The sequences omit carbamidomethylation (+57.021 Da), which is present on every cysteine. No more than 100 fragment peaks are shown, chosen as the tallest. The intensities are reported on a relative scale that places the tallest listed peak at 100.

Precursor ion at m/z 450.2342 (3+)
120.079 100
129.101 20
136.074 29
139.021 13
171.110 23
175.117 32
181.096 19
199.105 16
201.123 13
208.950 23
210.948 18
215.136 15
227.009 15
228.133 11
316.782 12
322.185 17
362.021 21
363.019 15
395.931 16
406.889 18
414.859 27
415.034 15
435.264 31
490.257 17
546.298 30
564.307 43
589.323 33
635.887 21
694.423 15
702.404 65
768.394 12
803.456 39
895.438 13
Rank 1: KSTYTGFELFR
Posterior probability: 99%
Explained intensity: 38%
Bonds covered: 5 of 10
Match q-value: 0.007
Observed mass: 1347.681 Da
Stretches of unproven order: K1-T5, G6-F7
Fragment matches: 120.08: immonium F, 564.31: y4, 175.12: y1, 435.26: y3, 546.30: y4-H2O, 136.07: immonium Y, 322.19: y2, 199.11: b2-NH3, 768.39: y6

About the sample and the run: The sample: organism: Nicotiana benthamiana. The proteins underwent trypsin digestion. Data were collected with HCD fragmentation on Orbitrap Exploris 480.